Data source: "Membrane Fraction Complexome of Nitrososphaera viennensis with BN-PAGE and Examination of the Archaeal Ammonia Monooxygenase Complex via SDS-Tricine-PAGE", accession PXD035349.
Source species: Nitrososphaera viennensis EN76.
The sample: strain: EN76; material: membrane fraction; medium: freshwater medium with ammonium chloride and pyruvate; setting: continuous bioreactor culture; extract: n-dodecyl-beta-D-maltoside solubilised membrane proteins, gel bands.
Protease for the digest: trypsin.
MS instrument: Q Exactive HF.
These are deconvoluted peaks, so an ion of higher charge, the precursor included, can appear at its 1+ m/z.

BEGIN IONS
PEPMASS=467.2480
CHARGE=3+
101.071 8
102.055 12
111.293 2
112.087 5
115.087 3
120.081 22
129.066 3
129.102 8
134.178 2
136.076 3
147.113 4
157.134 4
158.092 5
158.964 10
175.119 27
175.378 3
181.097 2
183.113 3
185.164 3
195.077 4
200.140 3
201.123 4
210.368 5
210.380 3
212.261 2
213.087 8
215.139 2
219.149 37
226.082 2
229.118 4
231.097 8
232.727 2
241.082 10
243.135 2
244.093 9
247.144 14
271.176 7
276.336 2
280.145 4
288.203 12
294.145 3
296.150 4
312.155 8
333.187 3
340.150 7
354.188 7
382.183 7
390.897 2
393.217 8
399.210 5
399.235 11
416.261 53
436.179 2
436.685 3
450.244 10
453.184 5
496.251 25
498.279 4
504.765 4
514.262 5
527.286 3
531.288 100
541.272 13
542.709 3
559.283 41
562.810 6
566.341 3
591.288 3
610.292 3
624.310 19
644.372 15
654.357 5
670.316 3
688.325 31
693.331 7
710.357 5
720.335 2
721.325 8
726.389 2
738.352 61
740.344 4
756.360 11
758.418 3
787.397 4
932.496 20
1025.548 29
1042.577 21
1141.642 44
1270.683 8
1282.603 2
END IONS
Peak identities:
| m/z | ion |
|---|---|
| 175.119 | y1 |
| 288.203 | y2 |
| 416.261 | y3 |
| 531.288 | y4 |
| 644.372 | y5 |
| 758.418 | y6 |
| 1042.577 | y8 |
| 1141.642 | y9 |
| 1270.683 | y10 |
| 514.262 | b4 |
| 756.360 | b6 |
| 158.092 | y1-17 |
| 271.176 | y2-17 |
| 399.235 | y3-17 |
| 1025.548 | y8-17 |
| 562.810 | y9-17^2+ |
| 241.082 | b2-18 |
| 340.150 | b3-18 |
| 496.251 | b4-18 |
| 624.310 | b5-18 |
| 738.352 | b6-18 |
| 102.055 | a1 |
| 231.097 | a2 |
| 201.123 | int. EV-28 |
| 229.118 | int. EV |
| 244.093 | int. DQ |
| 399.210 | int. RQN |
| 498.279 | int. VRQN |
| 101.071 | Q immonium |
| 112.087 | R-17 immonium |
Suggested sequence: EEVRQNIDQIR
Match confidence: 0.99
Monoisotopic mass: 1398.7215 Da
Error: +0.4 ppm
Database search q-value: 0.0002
Source protein: Putative iron/lead transporter (NVIE_013460, A0A060HJ83)
Position in protein: 380-390
Protein's organism: Nitrososphaera viennensis
Observed mass: 1398.722 Da
Stretches of unproven order: none